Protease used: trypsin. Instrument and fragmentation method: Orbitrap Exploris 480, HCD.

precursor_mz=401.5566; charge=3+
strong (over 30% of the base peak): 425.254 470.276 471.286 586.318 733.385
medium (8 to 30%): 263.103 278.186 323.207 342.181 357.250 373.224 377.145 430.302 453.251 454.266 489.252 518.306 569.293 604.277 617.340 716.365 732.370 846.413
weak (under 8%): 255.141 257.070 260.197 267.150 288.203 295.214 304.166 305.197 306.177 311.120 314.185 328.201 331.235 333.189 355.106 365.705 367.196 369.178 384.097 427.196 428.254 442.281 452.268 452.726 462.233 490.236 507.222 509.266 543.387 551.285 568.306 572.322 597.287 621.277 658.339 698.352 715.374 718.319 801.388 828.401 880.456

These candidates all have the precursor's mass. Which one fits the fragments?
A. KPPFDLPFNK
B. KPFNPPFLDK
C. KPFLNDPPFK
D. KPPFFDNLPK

D, KPPFFDNLPK. Matches among the b and y ions: 6 for A, 2 for B, 3 for C and 12 for D.

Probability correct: 98%
Assignments: {"FD internal": 263.103, "a3": 295.214, "b3-18": 305.197, "b3-17": 306.177, "b3": 323.207, "PPF internal": 342.181, "y3": 357.250, "y6^2": 367.196, "FDN internal": 377.145, "a4": 442.281, "b4-18": 452.268, "b4-17": 453.251, "y4-17": 454.266, "b4": 470.276, "y4": 471.286, "y8^2": 489.252, "PFFD internal": 507.222, "y5-18": 568.306, "y5-17": 569.293, "y5": 586.318, "PPFFD internal": 604.277, "b5": 617.340, "y6-18": 715.374, "y6-17": 716.365, "PPFFDN internal": 718.319, "b6": 732.370, "y6": 733.385, "b7-18": 828.401, "b7": 846.413, "y7": 880.456}